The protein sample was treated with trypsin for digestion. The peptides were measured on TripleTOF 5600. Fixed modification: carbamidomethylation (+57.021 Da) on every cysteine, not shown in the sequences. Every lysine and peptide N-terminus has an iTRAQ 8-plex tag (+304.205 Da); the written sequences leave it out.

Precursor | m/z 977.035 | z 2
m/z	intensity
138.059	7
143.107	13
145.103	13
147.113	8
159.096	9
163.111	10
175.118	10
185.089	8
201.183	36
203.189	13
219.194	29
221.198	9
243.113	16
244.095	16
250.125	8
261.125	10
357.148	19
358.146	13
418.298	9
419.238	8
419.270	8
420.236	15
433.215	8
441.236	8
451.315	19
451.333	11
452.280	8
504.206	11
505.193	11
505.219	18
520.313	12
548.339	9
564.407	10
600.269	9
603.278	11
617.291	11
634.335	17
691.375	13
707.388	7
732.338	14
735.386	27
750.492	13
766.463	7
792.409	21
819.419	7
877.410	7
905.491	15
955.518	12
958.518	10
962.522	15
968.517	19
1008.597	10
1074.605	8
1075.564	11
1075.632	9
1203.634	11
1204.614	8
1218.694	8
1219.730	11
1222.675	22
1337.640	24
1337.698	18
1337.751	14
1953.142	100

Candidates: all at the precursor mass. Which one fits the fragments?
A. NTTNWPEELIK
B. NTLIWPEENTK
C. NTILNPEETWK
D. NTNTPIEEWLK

D, i.e. NTNTPIEEWLK. b and y ions matched to peaks: 6 for A, 3 for B, 3 for C and 11 for D.

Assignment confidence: confident, 99%
Annotated peaks:
ion	m/z
immonium W	159.096
b1	419.270
y1	451.315
b2	520.313
y2	564.407
b3	634.335
b4	735.386
y3	750.492
precursor-NH3++	968.517
y5	1008.597
b7	1074.605
b8	1203.634
y7	1218.694
precursor	1953.142